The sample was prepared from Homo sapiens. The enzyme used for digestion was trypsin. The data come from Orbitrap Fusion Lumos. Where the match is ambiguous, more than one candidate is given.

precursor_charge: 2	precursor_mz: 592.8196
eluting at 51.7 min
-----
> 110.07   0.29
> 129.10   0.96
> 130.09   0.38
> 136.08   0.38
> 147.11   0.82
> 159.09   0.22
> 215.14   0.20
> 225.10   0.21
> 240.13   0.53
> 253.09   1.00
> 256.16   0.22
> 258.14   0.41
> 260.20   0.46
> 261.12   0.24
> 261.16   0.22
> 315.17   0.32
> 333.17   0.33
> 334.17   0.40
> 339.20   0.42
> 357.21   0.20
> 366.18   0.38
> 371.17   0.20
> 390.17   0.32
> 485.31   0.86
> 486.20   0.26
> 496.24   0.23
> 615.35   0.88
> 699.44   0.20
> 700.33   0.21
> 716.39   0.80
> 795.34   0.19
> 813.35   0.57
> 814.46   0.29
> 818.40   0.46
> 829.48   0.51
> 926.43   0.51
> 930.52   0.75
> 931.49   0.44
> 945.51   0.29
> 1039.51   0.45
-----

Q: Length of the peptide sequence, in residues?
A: Length: 10 residues.

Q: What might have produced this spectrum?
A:
1. [-17.0265]-QKMDTLPIQK [0.99]

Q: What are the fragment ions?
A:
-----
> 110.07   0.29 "unknown"
> 129.10   0.96 "y1-H2O"
> 130.09   0.38 "y1-NH3"
> 136.08   0.38 "unknown"
> 147.11   0.82 "y1"
> 159.09   0.22 "unknown"
> 215.14   0.20 "unknown"
> 225.10   0.21 "unknown"
> 240.13   0.53 "b2"
> 253.09   1.00 "unknown"
> 256.16   0.22 "unknown"
> 258.14   0.41 "y2-NH3"
> 260.20   0.46 "unknown"
> 261.12   0.24 "unknown"
> 261.16   0.22 "unknown"
> 315.17   0.32 "unknown"
> 333.17   0.33 "unknown"
> 334.17   0.40 "unknown"
> 339.20   0.42 "internal PIQ"
> 357.21   0.20 "unknown"
> 366.18   0.38 "unknown"
> 371.17   0.20 "b3"
> 390.17   0.32 "unknown"
> 485.31   0.86 "y4"
> 486.20   0.26 "b4"
> 496.24   0.23 "unknown"
> 615.35   0.88 "unknown"
> 699.44   0.20 "y6"
> 700.33   0.21 "b6"
> 716.39   0.80 "unknown"
> 795.34   0.19 "unknown"
> 813.35   0.57 "unknown"
> 814.46   0.29 "y7"
> 818.40   0.46 "unknown"
> 829.48   0.51 "unknown"
> 926.43   0.51 "unknown"
> 930.52   0.75 "unknown"
> 931.49   0.44 "unknown"
> 945.51   0.29 "y8"
> 1039.51   0.45 "unknown"
-----

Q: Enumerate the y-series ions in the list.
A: y1, y4, y6, y7 and y8.

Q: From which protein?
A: Metalloendopeptidase OMA1, mitochondrial (OMA1, Q96E52), residues 499 to 508.

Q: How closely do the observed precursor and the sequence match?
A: Calc. m/z 592.8208, error -2.1 ppm.

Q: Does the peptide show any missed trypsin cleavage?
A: 1, after K2.